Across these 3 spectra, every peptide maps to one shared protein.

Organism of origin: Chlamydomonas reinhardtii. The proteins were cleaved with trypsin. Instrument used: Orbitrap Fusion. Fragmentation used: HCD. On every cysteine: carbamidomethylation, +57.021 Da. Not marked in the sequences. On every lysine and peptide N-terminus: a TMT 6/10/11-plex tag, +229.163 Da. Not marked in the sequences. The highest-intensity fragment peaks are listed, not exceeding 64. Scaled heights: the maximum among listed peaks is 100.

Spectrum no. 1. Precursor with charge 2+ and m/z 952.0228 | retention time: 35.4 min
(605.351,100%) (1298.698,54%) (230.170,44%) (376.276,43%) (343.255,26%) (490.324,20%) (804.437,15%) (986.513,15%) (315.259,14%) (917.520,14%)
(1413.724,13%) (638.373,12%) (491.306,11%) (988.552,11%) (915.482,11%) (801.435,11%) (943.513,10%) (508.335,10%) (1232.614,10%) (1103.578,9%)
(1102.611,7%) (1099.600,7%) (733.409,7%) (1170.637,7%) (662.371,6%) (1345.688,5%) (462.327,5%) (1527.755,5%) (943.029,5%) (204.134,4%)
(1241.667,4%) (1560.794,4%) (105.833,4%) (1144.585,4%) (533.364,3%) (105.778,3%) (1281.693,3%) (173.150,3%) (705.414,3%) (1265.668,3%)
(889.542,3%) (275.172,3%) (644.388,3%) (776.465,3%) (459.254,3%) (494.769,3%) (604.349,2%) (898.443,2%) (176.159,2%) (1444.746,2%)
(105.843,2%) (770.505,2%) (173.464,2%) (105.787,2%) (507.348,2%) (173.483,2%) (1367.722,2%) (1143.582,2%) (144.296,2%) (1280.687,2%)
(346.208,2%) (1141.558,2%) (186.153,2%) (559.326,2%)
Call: LFN(+0.98)GAALANYFDK
Estimated confidence: 0.99
Close rivals: none in contention
Annotation:
tag ion 230.170
a1 315.259
b1 343.255
y1 376.276
a2 462.327
b2 490.324
y2 491.306
b3 605.351
y3 638.373
b4 662.371
a5 705.414
b5 733.409
y4 801.435
b6 804.437
y5-NH3 898.443
y5 915.482
b7 917.520
prec-H2O^2 943.029
prec-NH3^2 943.513
y6 986.513
y7 1099.600
b9 1102.611
y8 1170.637
y9 1241.667
b10 1265.668
y10-H2O 1280.687
y10 1298.698
y11 1413.724
b12 1527.755
y12 1560.794

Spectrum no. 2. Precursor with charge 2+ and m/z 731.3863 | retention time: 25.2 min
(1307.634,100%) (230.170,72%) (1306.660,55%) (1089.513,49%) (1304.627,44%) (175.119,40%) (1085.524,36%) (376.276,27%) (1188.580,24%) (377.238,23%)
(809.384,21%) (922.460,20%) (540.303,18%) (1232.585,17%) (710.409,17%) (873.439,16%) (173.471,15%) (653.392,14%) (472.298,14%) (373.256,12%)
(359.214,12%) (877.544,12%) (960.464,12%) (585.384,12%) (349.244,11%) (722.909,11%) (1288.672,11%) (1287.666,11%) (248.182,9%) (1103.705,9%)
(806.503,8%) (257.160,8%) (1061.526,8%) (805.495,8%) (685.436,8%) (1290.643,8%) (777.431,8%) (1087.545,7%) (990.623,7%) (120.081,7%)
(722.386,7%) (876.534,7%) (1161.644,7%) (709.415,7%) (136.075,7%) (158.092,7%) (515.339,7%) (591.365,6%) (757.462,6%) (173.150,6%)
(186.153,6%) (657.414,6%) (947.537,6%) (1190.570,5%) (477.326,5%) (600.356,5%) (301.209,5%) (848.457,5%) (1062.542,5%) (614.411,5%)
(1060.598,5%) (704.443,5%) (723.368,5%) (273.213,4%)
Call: FYLGM(+31.99)SEVVR
Estimated confidence: 0.90
Close rivals: none in contention
Annotation:
Imm-F 120.081
Imm-Y 136.075
y1-NH3 158.092
y1 175.119
tag ion 230.170
y2-NH3 257.160
a1 349.244
y3 373.256
b1 377.238
b2 540.303
b3 653.392
b4 710.409
prec-H2O^2 722.386
y7 809.384
b5 873.439
y8 922.460
b6 960.464
a7 1061.526
y9 1085.524
b7 1089.513
b8 1188.580

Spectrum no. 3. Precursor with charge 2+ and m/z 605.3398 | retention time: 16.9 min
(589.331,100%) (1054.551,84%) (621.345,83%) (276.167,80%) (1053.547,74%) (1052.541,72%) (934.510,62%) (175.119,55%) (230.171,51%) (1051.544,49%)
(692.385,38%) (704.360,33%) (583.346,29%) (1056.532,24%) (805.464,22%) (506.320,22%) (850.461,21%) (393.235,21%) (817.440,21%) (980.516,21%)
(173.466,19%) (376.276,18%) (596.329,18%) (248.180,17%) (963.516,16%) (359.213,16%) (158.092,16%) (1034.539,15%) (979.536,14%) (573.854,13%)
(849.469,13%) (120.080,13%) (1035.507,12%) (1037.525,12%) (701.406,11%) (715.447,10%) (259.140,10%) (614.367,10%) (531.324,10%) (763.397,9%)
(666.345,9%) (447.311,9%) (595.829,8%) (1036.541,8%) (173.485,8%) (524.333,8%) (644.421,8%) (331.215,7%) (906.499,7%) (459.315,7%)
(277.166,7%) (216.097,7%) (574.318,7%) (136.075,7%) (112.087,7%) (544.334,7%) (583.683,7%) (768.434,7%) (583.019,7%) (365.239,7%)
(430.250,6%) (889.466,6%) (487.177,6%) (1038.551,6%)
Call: YLN(+0.98)AIETR
Estimated confidence: 0.99
Close rivals: none in contention
Annotation:
Imm-R-NH3 112.087
Imm-Y 136.075
y1-NH3 158.092
y1 175.119
tag ion 230.171
y2-NH3 259.140
y2 276.167
a1 365.239
b1 393.235
b2 506.320
y5 589.331
prec-H2O^2 596.329
b3 621.345
b4 692.385
y6 704.360
b5 805.464
y7 817.440
b6 934.510

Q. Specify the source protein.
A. BRO1 domain-containing protein (CHLRE_01g004350v5, A0A2K3E4X9).

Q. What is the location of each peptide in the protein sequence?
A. YLNAIETR (76-83), LFNGAALANYFDK (228-240), FYLGMSEVVR (683-692).

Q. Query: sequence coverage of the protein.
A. 3%, that is 31 of 893 residues.